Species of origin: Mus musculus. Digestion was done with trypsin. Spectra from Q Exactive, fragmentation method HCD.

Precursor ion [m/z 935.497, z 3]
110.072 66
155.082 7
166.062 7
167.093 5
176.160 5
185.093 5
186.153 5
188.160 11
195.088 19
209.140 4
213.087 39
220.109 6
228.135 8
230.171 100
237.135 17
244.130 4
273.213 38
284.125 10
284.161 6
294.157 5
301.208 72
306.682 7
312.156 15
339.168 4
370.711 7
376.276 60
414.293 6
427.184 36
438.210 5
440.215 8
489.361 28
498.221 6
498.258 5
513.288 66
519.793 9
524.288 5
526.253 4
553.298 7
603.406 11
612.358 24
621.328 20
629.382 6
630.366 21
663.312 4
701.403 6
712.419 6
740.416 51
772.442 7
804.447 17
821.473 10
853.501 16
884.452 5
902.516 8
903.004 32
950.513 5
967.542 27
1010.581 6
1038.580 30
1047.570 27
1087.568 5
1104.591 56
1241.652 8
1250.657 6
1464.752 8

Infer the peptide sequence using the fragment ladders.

The neutral mass calculated from the precursor m/z 935.497 and charge 3+ is 2803.469 Da.

Here is the y series, read from the C-terminus and starting from water plus a proton (19.018):
y1 376.276: +357.258 = K(+229.16)
y2 489.361: +113.085 = L/I
y3 603.406: +114.045 = N
y(n) 821.473: +218.067 = a gap, perhaps A + M(+15.99), or M + S
y(n) 950.513: +129.040 = E
y(n) 1047.570: +97.057 = P
y(n) 1104.591: +57.021 = G
y(n) 1241.652: +137.061 = H
Going from the last y ion to the whole peptide (MH+): 1562.82 = a stretch of undetermined residues

b ions, from the N-terminus, starting at a proton (1.007):
b1 301.208: +300.201 = A with the terminal +229.16
b3 513.288: +212.080 = a gap, perhaps D + P
b4 612.358: +99.070 = V
b5 740.416: +128.058 = Q
b6 853.501: +113.085 = L/I
b7 967.542: +114.041 = N
b8 1038.580: +71.038 = A
b10 1250.657: +212.077 = a gap, perhaps D + P
b12 1464.752: +214.095 = a gap, perhaps D + V

Across the two ladders, b 1464.752 to the complement of y 1241.652: 99.08 = V

From these steps alone: [+229.1629]-A<gap 212.080>VQLNA<gap 212.077><gap 214.095>VHGPE<gap 218.067>NLK[+229.1629]. Mass does not tell L from I, so L stands for either.

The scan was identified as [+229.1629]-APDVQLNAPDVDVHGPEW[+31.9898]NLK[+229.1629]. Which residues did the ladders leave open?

- PD: calculated 212.080, observed 212.080
- PD: calculated 212.080, observed 212.077
- VD: calculated 214.095, observed 214.095
- W[+31.9898]: calculated 218.069, observed 218.067
The whole peptide comes to 2803.455 Da, against 2803.469 measured.

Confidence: 90%
Fragment assignments:
110.072  immonium H
155.082  internal-GP
167.093  internal-HG-CO
185.093  internal-PD-CO
195.088  internal-HG
209.140  internal-VH-CO
213.087  internal-PD
228.135  internal-VQ
230.171  whole tag
237.135  internal-VH
273.213  a1
284.125  internal-APD
294.157  internal-VHG
301.208  b1
312.156  internal-PDV
376.276  y1
427.184  internal-PDVD
440.215  internal-PDVQ
489.361  y2
513.288  b3
524.288  y6²⁺
526.253  internal-PDVDV
553.298  internal-PDVQL
603.406  y3
612.358  b4
621.328  y8²⁺
663.312  internal-PDVDVH
712.419  a5
740.416  b5
804.447  y4-NH3
821.473  y4
853.501  b6
950.513  y5
967.542  b7
1010.581  a8
1038.580  b8
1047.570  y6
1087.568  y7-NH3
1104.591  y7
1241.652  y8
1250.657  b10
1464.752  b12